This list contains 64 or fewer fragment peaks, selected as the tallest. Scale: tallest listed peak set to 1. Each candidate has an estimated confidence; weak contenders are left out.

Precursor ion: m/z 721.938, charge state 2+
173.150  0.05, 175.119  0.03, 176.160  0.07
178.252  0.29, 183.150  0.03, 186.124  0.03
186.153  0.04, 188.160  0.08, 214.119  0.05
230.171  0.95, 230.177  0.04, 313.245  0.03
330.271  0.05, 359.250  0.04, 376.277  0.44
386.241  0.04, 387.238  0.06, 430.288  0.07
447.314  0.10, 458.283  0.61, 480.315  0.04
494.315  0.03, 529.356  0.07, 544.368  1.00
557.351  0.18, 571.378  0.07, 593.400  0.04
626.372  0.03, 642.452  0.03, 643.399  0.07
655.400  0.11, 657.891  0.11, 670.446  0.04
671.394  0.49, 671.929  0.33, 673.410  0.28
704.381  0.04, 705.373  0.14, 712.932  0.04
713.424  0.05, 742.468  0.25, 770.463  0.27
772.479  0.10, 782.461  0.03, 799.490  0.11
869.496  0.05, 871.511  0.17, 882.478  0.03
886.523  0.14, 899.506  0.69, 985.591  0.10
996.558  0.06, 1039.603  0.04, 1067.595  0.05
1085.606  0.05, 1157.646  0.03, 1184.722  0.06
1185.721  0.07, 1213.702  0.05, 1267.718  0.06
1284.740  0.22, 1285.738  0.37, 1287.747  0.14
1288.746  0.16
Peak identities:
- y3, 544.368
- intact tag, 230.171
- b5, 899.506
- b1, 458.283
- b3, 671.394
- y1, 376.277
- y4, 673.410
- b4, 770.463
- a4, 742.468
- b2, 557.351
- a5, 871.511
- y6, 886.523
- y4-H2O, 655.400
- y7, 985.591
- y2, 447.314
- y5, 772.479
- a2, 529.356
- a1, 430.288
- a3, 643.399
- b6, 996.558
- precursor-NH3++, 713.424
- b7, 1067.595
- y6-NH3, 869.496
- internal VN, 214.119
- precursor-H2O++, 712.932
- y1-NH3, 359.250
- a7, 1039.603
- b5-NH3, 882.478
- internal VN-CO, 186.124
ID: [+229.1629]-K[+100.0160]VNVEPAK[+229.1629]
Match probability: 0.90
Formula: C59[13C]8H113N13[15N]2O19
Calculated mass: 1441.8546 Da
Share of listed intensity explained: 68%
Bonds covered: 7 of 7
Organism: Desulfitobacterium hafniense
Observed mass: 1441.861 Da
Order not shown by the fragments: none

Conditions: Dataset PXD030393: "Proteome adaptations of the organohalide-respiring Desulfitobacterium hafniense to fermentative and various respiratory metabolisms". The sample comes from Desulfitobacterium hafniense DCB-2. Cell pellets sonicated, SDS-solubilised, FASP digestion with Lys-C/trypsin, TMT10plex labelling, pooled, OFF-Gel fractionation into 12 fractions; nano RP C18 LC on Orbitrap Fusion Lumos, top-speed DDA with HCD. The sample: strain: DCB-2; material: cells; extract: OFF-Gel peptide fraction; fraction: 02. The peptides result from digestion with trypsin. Acquired on Orbitrap Fusion Lumos with HCD.